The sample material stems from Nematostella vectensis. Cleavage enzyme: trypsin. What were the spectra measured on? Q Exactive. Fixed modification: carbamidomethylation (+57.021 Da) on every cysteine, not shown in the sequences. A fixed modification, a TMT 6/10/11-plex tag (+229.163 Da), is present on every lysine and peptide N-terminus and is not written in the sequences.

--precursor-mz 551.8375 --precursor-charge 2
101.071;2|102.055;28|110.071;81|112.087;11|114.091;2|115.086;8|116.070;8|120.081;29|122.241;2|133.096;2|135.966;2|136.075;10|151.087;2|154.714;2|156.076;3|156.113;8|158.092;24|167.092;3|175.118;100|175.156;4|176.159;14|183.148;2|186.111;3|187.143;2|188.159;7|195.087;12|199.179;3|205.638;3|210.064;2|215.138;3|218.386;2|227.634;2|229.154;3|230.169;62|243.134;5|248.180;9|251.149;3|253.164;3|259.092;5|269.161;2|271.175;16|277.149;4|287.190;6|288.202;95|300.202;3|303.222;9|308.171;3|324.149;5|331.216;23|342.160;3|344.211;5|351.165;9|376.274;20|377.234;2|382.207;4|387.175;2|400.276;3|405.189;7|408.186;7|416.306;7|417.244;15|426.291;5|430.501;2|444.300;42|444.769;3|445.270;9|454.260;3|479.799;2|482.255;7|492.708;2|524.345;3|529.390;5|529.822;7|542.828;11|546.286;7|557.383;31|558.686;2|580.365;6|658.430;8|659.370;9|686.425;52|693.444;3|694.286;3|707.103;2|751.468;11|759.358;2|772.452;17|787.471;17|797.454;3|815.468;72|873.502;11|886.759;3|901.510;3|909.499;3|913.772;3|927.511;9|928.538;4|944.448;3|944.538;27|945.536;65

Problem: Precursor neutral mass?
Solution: 1101.660 Da, which is the difference m/z − 1.00728 multiplied by 2.

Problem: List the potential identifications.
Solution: {"TLLEEIR": "99%"}

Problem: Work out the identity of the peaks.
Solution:
  102.055 imm. E
  112.087 imm. R-NH3
  158.092 y1-NH3+
  175.118 y1+
  215.138 internal-LE-CO
  230.169 whole tag
  243.134 internal-LE
  259.092 internal-EE
  271.175 y2-NH3+
  288.202 y2+
  303.222 a1+
  331.216 b1+
  416.306 a2+
  417.244 y3+
  426.291 b2-H2O+
  444.300 b2+
  529.390 a3+
  542.828 precursor-H2O++
  546.286 y4+
  557.383 b3+
  658.430 a4+
  659.370 y5+
  686.425 b4+
  772.452 y6+
  787.471 a5+
  797.454 b5-H2O+
  815.468 b5+

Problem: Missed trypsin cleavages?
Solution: No.

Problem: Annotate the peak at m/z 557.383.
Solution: m/z 557.383 is identified as b3+, representing the first 3 residues (TLL), charge 1+.

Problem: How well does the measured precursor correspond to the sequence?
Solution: The deviation from the calculated m/z of 551.8371 is +0.7 ppm.

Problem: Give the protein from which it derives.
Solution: Major facilitator superfamily (MFS) profile domain-containing protein (NEMVEDRAFT_v1g86395, A7RM28), residues 188 to 194 (other genes whose proteins hold it: 1).